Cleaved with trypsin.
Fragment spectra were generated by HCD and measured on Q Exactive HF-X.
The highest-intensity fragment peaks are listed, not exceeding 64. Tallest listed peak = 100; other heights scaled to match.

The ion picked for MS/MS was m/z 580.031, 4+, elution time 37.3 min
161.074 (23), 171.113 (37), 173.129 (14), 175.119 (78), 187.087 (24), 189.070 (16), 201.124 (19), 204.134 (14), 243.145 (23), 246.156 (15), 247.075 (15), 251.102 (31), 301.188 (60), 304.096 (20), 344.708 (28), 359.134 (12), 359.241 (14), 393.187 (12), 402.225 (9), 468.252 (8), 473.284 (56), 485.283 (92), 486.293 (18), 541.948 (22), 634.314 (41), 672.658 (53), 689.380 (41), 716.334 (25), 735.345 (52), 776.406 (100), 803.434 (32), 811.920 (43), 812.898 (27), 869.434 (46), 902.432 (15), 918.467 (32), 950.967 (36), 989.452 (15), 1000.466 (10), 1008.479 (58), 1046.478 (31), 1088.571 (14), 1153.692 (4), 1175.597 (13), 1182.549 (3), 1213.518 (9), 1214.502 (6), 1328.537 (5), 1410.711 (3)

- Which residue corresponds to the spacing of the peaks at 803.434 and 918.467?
  The gap comes to 115.033. The residue that fits is aspartate (D), residue mass 115.027.

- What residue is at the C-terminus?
  Arginine, written R.

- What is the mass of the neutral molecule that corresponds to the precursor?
  2316.095 Da, the result of (m/z minus 1.00728) times 4.

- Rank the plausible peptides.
  LGMDYDGRPHSGLDDSKNIAR (confidence 99%)

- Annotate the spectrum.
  [(161.074, "internal GM-CO"), (171.113, "b2"), (175.119, "y1"), (189.070, "internal GM"), (243.145, "internal KN"), (246.156, "y2"), (247.075, "internal MD"), (304.096, "internal GMD"), (344.708, "y6(2+)"), (359.241, "y3"), (402.225, "y7(2+)"), (473.284, "y4"), (634.314, "y17(3+)"), (672.658, "y18(3+)"), (716.334, "y19(3+)"), (735.345, "y20(3+)"), (803.434, "y7"), (811.920, "y15(2+)"), (869.434, "y16(2+)"), (918.467, "y8"), (950.967, "y17(2+)"), (1008.479, "y18(2+)"), (1088.571, "y10"), (1175.597, "y11")]